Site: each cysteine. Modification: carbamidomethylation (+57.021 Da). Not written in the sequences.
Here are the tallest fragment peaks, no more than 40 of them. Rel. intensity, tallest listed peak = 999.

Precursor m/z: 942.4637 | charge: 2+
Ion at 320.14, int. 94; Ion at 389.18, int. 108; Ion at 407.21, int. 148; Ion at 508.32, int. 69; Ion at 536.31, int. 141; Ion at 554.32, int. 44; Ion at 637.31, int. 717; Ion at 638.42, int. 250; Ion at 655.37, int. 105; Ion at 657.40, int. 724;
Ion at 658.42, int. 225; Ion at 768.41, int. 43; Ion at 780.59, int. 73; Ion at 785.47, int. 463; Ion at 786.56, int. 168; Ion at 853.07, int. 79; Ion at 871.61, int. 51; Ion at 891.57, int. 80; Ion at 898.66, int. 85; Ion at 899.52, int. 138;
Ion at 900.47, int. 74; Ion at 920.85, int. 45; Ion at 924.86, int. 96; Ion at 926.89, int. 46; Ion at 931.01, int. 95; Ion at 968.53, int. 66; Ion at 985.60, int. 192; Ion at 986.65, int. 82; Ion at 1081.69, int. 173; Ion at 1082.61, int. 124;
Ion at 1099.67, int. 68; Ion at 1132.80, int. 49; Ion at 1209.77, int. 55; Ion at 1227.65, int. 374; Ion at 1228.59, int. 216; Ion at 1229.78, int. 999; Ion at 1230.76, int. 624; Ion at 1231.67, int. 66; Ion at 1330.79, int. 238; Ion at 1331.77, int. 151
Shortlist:
1. [Gln->pyro-Glu]-QHASFTPFSIQPWQAR	0.99
Elemental formula: C88H122N24O23 | Theoretical neutral mass: 1882.9115 Da | Mass error: +0.7 ppm | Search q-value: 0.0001 | Organism: Trypanosoma brucei | Measured neutral mass: 1882.913 Da
Ion assignments: {"657.40": "y5", "785.47": "y6", "898.66": "y7", "985.60": "y8", "1132.80": "y9", "1229.78": "y10", "1330.79": "y11", "320.14": "b3", "407.21": "b4", "554.32": "b5", "655.37": "b6", "899.52": "b8", "1099.67": "b10", "1227.65": "b11", "768.41": "y6-NH3", "389.18": "b4-H2O", "536.31": "b5-H2O", "637.31": "b6-H2O", "1081.69": "b10-H2O", "1209.77": "b11-H2O", "871.61": "a8", "658.42": "y5 13C", "786.56": "y6 13C", "900.47": "b8 13C", "986.65": "y8 13C", "1228.59": "b11 13C", "1230.76": "y10 13C", "1331.77": "y11 13C"}

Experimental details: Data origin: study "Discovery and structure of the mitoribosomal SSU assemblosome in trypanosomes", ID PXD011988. Sample: Trypanosoma brucei brucei TREU927. The proteins were cleaved with trypsin. Data were collected on LTQ Orbitrap Elite. Fragment m/z values are accurate only to about 0.5.